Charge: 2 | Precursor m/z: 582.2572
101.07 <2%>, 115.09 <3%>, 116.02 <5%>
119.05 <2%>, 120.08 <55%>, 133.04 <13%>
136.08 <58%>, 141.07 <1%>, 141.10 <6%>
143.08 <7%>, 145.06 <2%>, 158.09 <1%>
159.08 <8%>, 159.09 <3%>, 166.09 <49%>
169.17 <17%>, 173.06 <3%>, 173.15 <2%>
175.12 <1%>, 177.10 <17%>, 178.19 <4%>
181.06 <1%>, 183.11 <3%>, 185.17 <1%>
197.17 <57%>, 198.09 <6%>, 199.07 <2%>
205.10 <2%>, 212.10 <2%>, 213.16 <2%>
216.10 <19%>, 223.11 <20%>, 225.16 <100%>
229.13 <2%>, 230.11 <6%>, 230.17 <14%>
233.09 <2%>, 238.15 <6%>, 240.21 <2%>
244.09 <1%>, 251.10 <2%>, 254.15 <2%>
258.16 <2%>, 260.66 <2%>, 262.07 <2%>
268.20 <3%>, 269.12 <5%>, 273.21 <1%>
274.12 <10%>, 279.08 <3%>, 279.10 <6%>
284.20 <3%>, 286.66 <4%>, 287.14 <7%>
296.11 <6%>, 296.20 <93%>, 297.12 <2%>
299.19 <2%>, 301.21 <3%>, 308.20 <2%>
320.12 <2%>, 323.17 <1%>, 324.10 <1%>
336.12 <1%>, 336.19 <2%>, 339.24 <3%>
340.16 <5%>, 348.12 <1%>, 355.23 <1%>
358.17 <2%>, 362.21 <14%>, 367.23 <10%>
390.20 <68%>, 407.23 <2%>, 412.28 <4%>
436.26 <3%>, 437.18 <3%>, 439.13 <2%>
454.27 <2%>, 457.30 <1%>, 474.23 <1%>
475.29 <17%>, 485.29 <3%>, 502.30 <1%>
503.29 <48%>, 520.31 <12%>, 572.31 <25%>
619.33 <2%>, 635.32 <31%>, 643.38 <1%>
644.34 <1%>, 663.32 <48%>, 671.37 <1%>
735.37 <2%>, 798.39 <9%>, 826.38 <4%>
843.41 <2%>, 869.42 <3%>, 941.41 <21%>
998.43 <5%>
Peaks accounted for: {"y1": 166.09, "y2": 223.11, "b1": 390.20, "b2": 503.29, "b3": 663.32, "b4": 826.38, "b5": 941.41, "b6": 998.43, "y2-H2O": 205.10, "y3-H2O": 320.12, "a1": 362.21, "a2": 475.29, "a3": 635.32, "a4": 798.39, "internal DG-CO": 145.06, "internal DG": 173.06, "internal YD-CO": 251.10, "internal YD": 279.10, "internal C[Carbamidomethyl]Y-CO": 296.11, "internal C[Carbamidomethyl]Y": 324.10, "internal YDG": 336.12, "internal LC[Carbamidomethyl]Y": 437.18, "internal C[Carbamidomethyl]YD": 439.13, "immonium F": 120.08, "immonium C(cam)": 133.04, "immonium Y": 136.08, "whole tag": 230.17}
Peptide matches:
- [TMT6plex]-C[Carbamidomethyl]LC[Carbamidomethyl]YDGF | 95%
Modified residues: a TMT 6/10/11-plex tag on the N-terminus, carbamidomethylation on C1 and carbamidomethylation on C3 | Calculated monoisotopic mass: 1162.4990 Da | Precursor mass error: +0.7 ppm | Bonds covered: 6 of 6 | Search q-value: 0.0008 | Measured neutral mass: 1162.500 Da | Cleavage: one end was not made by the enzyme | Order taken from the database: none

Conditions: Biological source: Homo sapiens. Proteins were subjected to digestion with trypsin. The instrument in this experiment was Q Exactive; ions were fragmented by HCD.